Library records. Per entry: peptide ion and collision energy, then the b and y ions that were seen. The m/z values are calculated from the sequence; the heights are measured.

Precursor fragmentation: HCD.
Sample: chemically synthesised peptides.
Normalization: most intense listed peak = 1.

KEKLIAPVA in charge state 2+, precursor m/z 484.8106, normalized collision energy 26
440.2867  1.00 b8++
390.7525  0.89 b7++
286.1761  0.53 y3
683.4450  0.52 b6
357.2133  0.20 y4
612.4079  0.18 b5
840.5189  0.06 y8
711.4763  0.06 y7
189.1234  0.05 y2
879.5662  0.04 b8
499.3239  0.04 b4
386.2398  0.03 b3
780.4978  0.03 b7
258.1448  0.02 b2
342.2262  0.02 b6++
470.2973  0.01 y5
356.2418  0.01 y7++

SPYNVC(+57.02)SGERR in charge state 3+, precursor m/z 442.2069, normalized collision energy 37
570.7643  1.00 y9++
489.2327  0.69 y8++
175.1190  0.38 y1
432.2112  0.23 y7++
185.0921  0.18 b2
382.6770  0.16 y6++
331.2201  0.15 y2
166.1137  0.09 y2++
604.3162  0.08 y5
619.2908  0.07 y10++
764.3468  0.07 y6
302.6617  0.04 y5++
517.2841  0.03 y4
863.4152  0.03 y7
348.1554  0.02 b3
259.1457  0.02 y4++
575.7509  0.01 b10++
462.1983  0.01 b4
977.4581  0.01 y8
230.6350  0.01 y3++

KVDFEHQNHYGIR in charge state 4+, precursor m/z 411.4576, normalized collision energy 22
505.5760  1.00 y12+++
345.2245  0.78 y3
472.5532  0.60 y11+++
508.2878  0.46 y4
568.2676  0.38 b9++
512.7572  0.38 y8++
434.2109  0.37 y10+++
254.6475  0.28 y4++
342.1739  0.21 y8+++
379.1808  0.20 b9+++
708.3262  0.15 y11++
444.2278  0.14 y7++
650.8127  0.14 y10++
499.7382  0.10 b8++
577.2785  0.07 y9++
343.1976  0.07 b3
323.1770  0.07 y5++
433.5353  0.06 b10+++
380.1985  0.06 y6++
378.6874  0.06 b6++
175.1190  0.06 y1
619.3086  0.05 b5
442.7167  0.04 b7++
288.2030  0.04 y2
490.2660  0.04 b4
452.5424  0.03 b11+++
645.3467  0.01 y5
998.4690  0.01 b8
385.1881  0.01 y9+++
756.3675  0.01 b6
887.4482  0.01 y7
228.1707  0.01 b2
759.3896  0.01 y6
884.4261  0.01 b7
678.3100  0.01 b11++

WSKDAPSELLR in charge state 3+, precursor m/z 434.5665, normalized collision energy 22
558.3064  1.00 y10++
617.3617  0.83 y5
357.7109  0.69 y6++
401.2871  0.66 y3
530.3297  0.60 y4
288.2030  0.36 y2
588.2776  0.35 b5
714.4145  0.21 y6
343.1689  0.18 b6++
514.7904  0.17 y9++
900.4785  0.16 y8
175.1190  0.16 y1
901.4050  0.11 b8
451.2061  0.10 b8++
386.6848  0.10 b7++
294.6425  0.05 b5++
785.4516  0.05 y7
201.1472  0.05 y3++
772.3624  0.05 b7
393.2294  0.02 y7++
274.1186  0.02 b2
517.2405  0.02 b4

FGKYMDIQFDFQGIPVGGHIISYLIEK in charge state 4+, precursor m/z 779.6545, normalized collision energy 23
713.4086  1.00 y13++
798.4614  0.64 y15++
492.2364  0.24 b8++
623.2841  0.21 b10++
862.4907  0.20 y16++
936.0249  0.15 y17++
993.5384  0.15 y18++
1067.0726  0.14 y19++
855.4069  0.14 b7
983.4655  0.12 b8
760.8476  0.12 b12++
475.9415  0.10 y13+++
947.4875  0.10 b25+++
769.9507  0.09 y14++
742.3229  0.08 b6
696.8183  0.08 b11++
711.7175  0.08 y19+++
1425.8101  0.07 y13
627.2960  0.07 b5
1245.5609  0.07 b10
565.7706  0.06 b9++
624.3524  0.06 y17+++
754.4037  0.05 y20+++
789.3583  0.05 b13++
575.3296  0.05 y16+++
752.4189  0.05 y6
333.1921  0.05 b3
333.1971  0.05 y5++
428.2071  0.04 b7++
865.5029  0.03 y7
845.9003  0.03 b14++
147.1128  0.03 y1
615.3481  0.03 y11++
1130.5339  0.03 b9
1392.6293  0.02 b11
830.4407  0.02 y22+++
496.2554  0.02 b4
990.5017  0.02 b26+++
371.6651  0.02 b6++
665.3868  0.02 y5
928.4753  0.02 y24+++
664.8823  0.01 y12++
389.2395  0.01 y3
205.0972  0.01 b2

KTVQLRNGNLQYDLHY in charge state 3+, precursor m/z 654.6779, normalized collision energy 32
319.1401  1.00 y2
765.9048  0.55 b13++
432.2242  0.35 y3
917.4658  0.32 y15++
866.9419  0.27 y14++
822.4468  0.21 b14++
626.8597  0.18 b11++
182.0812  0.13 y1
710.3144  0.13 y5
817.4077  0.12 y13++
547.2511  0.09 y4
506.2883  0.09 b9++
562.8304  0.09 b10++
230.1499  0.08 b2
753.3784  0.07 y12++
1011.5694  0.05 b9
708.3913  0.04 b12++
838.3730  0.04 y6
329.2183  0.03 b3
696.8364  0.03 y11++
1122.5215  0.03 y9
951.4570  0.03 y7
570.3610  0.02 b5
890.9763  0.02 b15++
449.2669  0.01 b8++
476.2322  0.01 y7++
457.2769  0.01 b4
363.7347  0.01 b6++
420.7561  0.01 b7++

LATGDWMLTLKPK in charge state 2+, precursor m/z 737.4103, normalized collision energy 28
645.3497  1.00 y11++
244.1656  0.72 y2
185.1284  0.43 b2
680.8683  0.37 y12++
699.4763  0.33 y6
1289.6923  0.30 y11
586.3923  0.30 y5
372.2605  0.29 y3
1188.6445  0.28 y10
1016.5961  0.28 y8
830.5168  0.26 y7
594.8259  0.14 y10++
1131.6230  0.13 y9
286.1761  0.13 b3
458.2245  0.13 b5
485.3446  0.09 y4
775.3444  0.08 b7
147.1128  0.08 y1
508.8017  0.07 y8++
888.4284  0.07 b8
1102.5602  0.06 b10
566.3152  0.05 y9++
644.3038  0.05 b6
1360.7294  0.04 y12
1230.6552  0.03 b11
664.3575  0.02 b12++
989.4761  0.02 b9

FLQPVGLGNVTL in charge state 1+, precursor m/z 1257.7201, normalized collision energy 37
261.1598  1.00 b2
389.2183  0.80 b3
869.5091  0.17 y9
642.3610  0.11 b6
755.4450  0.10 b7

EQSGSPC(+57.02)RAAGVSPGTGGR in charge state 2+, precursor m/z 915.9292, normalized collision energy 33
851.4079  1.00 y18++
631.3158  0.35 y7
544.2838  0.33 y6
929.4799  0.30 y11
1287.5746  0.30 b13
787.4057  0.29 y9
175.1190  0.16 y1
671.8359  0.14 y14++
1656.7395  0.14 b18
715.3519  0.12 y15++

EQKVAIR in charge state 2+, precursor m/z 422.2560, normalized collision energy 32
359.2401  1.00 y3
458.3085  0.92 y4
586.4035  0.75 y5
175.1190  0.39 y1
288.2030  0.13 y2
293.7054  0.07 y5++
258.1085  0.07 b2
243.1396  0.04 b4++

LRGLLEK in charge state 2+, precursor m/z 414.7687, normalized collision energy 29
682.4246  1.00 b6
553.3820  0.80 b5
147.1128  0.59 y1
440.2980  0.37 b4
276.1554  0.13 y2
270.1924  0.08 b2
559.3450  0.07 y5
389.2395  0.04 y3
327.2139  0.02 b3
358.2267  0.01 y6++
715.4461  0.01 y6
277.1947  0.01 b5++
220.6526  0.01 b4++